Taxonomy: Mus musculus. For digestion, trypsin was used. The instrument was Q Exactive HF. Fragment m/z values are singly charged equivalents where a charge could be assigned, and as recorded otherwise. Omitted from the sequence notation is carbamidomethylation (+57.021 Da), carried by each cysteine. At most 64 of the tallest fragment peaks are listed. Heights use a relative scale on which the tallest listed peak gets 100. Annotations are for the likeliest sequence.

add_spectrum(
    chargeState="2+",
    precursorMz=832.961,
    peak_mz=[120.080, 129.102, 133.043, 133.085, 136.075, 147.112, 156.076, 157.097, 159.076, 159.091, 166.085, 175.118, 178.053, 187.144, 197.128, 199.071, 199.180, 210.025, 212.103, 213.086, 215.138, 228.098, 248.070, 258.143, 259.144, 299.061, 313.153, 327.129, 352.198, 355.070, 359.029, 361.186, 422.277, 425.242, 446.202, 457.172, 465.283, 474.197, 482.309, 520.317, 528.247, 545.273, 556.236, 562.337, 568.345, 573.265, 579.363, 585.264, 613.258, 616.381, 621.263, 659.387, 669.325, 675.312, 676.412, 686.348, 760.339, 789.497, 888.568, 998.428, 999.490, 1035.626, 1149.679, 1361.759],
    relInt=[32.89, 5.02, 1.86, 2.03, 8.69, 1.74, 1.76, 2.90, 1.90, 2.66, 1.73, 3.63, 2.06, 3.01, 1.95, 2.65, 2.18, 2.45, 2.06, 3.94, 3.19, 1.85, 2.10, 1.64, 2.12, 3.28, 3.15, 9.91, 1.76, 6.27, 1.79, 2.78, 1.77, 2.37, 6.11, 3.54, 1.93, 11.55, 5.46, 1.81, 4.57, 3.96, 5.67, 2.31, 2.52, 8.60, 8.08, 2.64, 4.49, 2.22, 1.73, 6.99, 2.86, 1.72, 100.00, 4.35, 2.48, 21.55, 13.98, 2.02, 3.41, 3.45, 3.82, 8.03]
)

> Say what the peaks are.
y1+ +R (175.118) | y4+ +PPI (482.309) | y5+ +P (579.363) | y6+ +P (676.412) | y7+ +I (789.497) | y8+ +V (888.568) | y9+ +F (1035.626) | y10+ +N (1149.679) | y12+ +PD (1361.759) | b2+ +GV (157.097) | y4-NH3+ (465.283) | y5-NH3+ (562.337) | y6-NH3+ (659.387) | b6-NH3+ (613.258) | b7-NH3+ (760.339) | a2+ (129.102) | int. PD (213.086) | int. PDN (327.129) | int. NFV (361.186) | int. FPDN (474.197) | int. PDNFV (573.265) | int. PDNFVI (686.348) | immonium F (120.080)

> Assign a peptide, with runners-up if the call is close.
GVFPDNFVIPPPPIR
Assignment confidence: high, 99%

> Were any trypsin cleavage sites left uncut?
No missed cleavages.